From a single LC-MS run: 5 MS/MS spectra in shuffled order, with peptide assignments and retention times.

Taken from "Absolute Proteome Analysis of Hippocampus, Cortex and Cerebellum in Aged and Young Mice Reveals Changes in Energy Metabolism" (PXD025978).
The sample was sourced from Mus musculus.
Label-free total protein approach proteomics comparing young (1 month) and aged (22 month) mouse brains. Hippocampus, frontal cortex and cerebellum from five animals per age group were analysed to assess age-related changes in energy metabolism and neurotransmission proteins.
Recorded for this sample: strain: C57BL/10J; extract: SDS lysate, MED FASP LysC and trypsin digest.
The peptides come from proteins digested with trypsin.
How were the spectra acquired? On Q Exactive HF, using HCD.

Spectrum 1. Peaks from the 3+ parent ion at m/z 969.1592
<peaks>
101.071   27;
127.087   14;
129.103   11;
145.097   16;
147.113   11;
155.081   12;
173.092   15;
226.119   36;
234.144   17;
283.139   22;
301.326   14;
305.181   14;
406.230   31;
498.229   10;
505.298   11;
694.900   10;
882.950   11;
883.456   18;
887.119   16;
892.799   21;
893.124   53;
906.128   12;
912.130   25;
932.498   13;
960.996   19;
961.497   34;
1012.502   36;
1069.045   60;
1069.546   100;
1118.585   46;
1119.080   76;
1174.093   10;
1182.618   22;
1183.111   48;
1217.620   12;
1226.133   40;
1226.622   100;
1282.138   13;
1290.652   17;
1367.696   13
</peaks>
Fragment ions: y1 (147.113); y2 (234.144); y3 (305.181); y4 (406.230); y5 (505.298); y9 (932.498); y16^2 (882.950); y18^2 (960.996); y19^2 (1012.502); y20^2 (1069.045); y21^2 (1118.585); y22^2 (1182.618); y23^2 (1226.133); b2 (173.092); y1-18 (129.103); y22-17^2 (1174.093); y23-17^2 (1217.620); b2-18 (155.081); a2 (145.097); AGP internal (226.119); GPQ internal (283.139); immonium Q (101.071); y16^2 isotope (883.456); y18^2 isotope (961.497); y20^2 isotope (1069.546); y21^2 isotope (1119.080); y22^2 isotope (1183.111)
Peptide matches: {"TAGPQSQVLCGVMMDRSLVQGELVTASK": "99%"}
tR = 101.0 min

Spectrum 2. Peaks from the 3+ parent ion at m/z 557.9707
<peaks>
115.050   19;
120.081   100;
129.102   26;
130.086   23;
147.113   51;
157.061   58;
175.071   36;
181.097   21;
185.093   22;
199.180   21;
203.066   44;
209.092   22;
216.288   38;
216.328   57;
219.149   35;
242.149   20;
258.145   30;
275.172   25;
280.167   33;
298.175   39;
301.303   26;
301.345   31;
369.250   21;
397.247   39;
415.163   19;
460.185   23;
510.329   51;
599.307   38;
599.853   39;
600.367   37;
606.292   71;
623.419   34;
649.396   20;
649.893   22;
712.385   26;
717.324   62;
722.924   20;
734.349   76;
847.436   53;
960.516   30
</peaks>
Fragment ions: y1 (147.113); y2 (275.172); y5 (606.292); y6 (734.349); y7 (847.436); y8 (960.516); b2 (203.066); b6 (599.307); b7 (712.385); y1-18 (129.102); y1-17 (130.086); y2-17 (258.145); y6-17 (717.324); a2 (175.071); PSI-18 internal (280.167); PSI internal (298.175); PSIV internal (397.247); LQCD internal (460.185); PSIVL internal (510.329)
Peptide matches: {"SDPSIVLLLQCDIQK": "99%"}
tR = 105.0 min

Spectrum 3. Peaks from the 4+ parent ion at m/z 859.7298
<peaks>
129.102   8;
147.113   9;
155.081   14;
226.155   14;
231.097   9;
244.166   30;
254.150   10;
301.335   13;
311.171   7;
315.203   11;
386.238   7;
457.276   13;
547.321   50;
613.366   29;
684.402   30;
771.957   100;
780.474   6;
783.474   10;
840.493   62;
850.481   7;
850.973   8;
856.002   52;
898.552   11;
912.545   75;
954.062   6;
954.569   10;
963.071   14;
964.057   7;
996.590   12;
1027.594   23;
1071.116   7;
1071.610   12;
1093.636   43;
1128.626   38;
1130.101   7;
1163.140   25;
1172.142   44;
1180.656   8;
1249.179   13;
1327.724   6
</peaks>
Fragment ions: y1 (147.113); y2 (244.166); y3 (315.203); y4 (386.238); y5 (457.276); y7 (613.366); y8 (684.402); y9 (783.474); y10 (840.493); y12 (996.590); y13 (1093.636); y13^2 (547.321); y14 (1180.656); b8 (780.474); b15^2 (771.957); b17^2 (856.002); b18^2 (912.545); b19^2 (963.071); b20^2 (1027.594); b21^2 (1071.116); b22^2 (1128.626); b23^2 (1172.142); b25^2 (1249.179); y1-18 (129.102); y2-18 (226.155); b19-18^2 (954.062); b19-17^2 (954.569); b23-18^2 (1163.140); PG internal (155.081); TE internal (231.097); PGV internal (254.150); PGVG internal (311.171); b21^2 isotope (1071.610)
Peptide matches: {"LLPRGATALPLRAPDPAITESDSPGVGVAGVAAAPK": "99%"}
tR = 90.2 min

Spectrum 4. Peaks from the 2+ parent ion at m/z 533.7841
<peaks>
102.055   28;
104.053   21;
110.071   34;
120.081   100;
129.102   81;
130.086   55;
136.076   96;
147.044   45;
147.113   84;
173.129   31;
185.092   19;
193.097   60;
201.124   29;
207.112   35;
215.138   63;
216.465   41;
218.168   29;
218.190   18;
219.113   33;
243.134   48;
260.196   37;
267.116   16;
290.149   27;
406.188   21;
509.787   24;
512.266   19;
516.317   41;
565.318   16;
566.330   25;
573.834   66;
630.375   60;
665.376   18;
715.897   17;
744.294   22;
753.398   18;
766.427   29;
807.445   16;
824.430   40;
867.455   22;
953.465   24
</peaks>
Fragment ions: y1 (147.113); y2 (260.196); y7 (753.398); y8 (824.430); y9 (953.465); b2 (243.134); y1-18 (129.102); y1-17 (130.086); a2 (215.138); immonium E (102.055); immonium F (120.081)
Peptide matches: {"IEAACFATIK": "99%"}
tR = 69.1 min

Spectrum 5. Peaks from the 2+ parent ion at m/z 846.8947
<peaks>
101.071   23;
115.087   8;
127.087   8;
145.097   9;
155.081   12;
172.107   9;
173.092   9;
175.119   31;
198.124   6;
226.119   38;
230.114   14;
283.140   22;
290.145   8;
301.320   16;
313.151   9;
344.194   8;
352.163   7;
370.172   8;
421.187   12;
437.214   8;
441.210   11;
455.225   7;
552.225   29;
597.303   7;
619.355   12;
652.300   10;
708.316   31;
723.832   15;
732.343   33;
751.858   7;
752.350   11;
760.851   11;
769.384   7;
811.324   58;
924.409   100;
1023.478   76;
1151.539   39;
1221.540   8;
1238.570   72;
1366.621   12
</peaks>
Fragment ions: y1 (175.119); y2 (290.145); y3 (421.187); y4 (552.225); y6 (708.316); y7 (811.324); y8 (924.409); y9 (1023.478); y10 (1151.539); y11 (1238.570); y12 (1366.621); y13^2 (732.343); y14^2 (760.851); b2 (173.092); b3 (230.114); b5 (455.225); b8 (769.384); y11-17 (1221.540); y13-17^2 (723.832); b2-18 (155.081); b5-18 (437.214); b7-18 (652.300); b8-17 (752.350); a2 (145.097); PQ-28 internal (198.124); PQ internal (226.119); GPQ internal (283.140); PQS internal (313.151); GPQS internal (370.172); PQSQ internal (441.210); immonium Q (101.071)
Peptide matches: {"TAGPQSQVLCGVMMDR": "99%"}
tR = 80.3 min